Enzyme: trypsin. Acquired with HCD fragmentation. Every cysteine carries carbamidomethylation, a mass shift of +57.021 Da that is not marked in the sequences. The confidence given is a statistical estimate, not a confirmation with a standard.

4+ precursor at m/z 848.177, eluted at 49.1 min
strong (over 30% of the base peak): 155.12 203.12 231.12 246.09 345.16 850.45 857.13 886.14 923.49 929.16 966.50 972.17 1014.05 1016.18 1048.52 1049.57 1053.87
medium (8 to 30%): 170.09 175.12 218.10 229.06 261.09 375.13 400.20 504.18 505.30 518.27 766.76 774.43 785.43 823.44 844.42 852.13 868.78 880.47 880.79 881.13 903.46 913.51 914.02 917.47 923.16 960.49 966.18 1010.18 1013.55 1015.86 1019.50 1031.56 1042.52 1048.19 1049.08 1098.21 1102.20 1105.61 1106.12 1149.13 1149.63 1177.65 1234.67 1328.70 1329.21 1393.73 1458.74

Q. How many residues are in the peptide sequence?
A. The peptide has 30 residues.

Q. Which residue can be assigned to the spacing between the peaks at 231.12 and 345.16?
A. Delta = 114.04; match: asparagine (N) (residue mass 114.04).

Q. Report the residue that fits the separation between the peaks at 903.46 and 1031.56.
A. gap=128.10; residue=lysine (K); residue mass=128.09

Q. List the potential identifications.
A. VMNMEESTNGSLAAEFRHLQLKEQKNAGTR [confident, 99%]

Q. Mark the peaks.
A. a2 (203.12), y26^3 (972.17), b3 (345.16), y27^3+i (1016.18), y25^3 (929.16), int MN (246.09), y24^3 (886.14), b2 (231.12), y18^2+i (1049.57), y28^3 (1053.87), y17^2+i (1014.05), y23^3 (857.13), y27^3 (1015.86), int MN-28 (218.10), int NME (375.13), y18^2 (1049.08), y19^2+i (1106.12), y21^2 (1177.65), y24^2+i (1329.21), y17^2 (1013.55), y22^3 (823.44), y8 (903.46), y7 (774.43), y15^2+i (914.02), y21^3 (785.43), y20^2+i (1149.63), y22^2 (1234.67), int ME (261.09), int NMEE (504.18), y15^2 (913.51), y19^2 (1105.61), y24^2 (1328.70), y9 (1031.56), y5 (518.27), y20^2 (1149.13), y1 (175.12)

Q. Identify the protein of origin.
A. Signal transducer and activator of transcription 1-alpha/beta (STAT1, P42224), residues 389 to 418.

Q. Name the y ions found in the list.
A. y1, y5, y7, y8, y9, y15, y17, y18, y19, y20, y21, y22, y23, y24, y25, y26, y27 and y28.